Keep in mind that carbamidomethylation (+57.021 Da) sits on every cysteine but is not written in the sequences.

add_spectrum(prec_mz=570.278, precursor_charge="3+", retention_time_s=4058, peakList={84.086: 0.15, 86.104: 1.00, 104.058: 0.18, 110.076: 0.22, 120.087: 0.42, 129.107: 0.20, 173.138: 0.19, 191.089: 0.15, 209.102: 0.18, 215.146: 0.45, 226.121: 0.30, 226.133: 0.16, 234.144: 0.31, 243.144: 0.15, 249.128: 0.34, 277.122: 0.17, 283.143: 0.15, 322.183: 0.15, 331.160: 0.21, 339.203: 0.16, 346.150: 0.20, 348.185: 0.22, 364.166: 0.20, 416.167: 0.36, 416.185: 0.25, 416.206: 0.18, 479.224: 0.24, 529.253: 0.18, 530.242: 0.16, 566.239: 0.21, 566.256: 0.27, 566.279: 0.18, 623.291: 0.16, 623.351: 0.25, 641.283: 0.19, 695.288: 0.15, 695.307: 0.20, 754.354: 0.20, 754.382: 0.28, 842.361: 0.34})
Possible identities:
#1 GKDDPQLIFESMNSK (confidence 99%)
Modified residues: none; Chemical formula: C73H117N19O26S; Calculated monoisotopic mass: 1707.8138 Da; Matched intensity: 24%; Observed mass: 1707.812 Da; Residues whose order the peaks leave open: G1-Q6, S14-K15
Peak identities:
234.144 → y2
348.185 → y3
479.224 → y4
566.256 → y5
695.307 → y6
842.361 → y7
641.283 → b6
331.160 → y3-NH3
283.143 → b3-H2O
339.203 → int. PQL

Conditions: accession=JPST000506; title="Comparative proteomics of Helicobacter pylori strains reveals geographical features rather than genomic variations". Conditions of this sample: organism: Helicobacter pylori. Digestion was done with trypsin.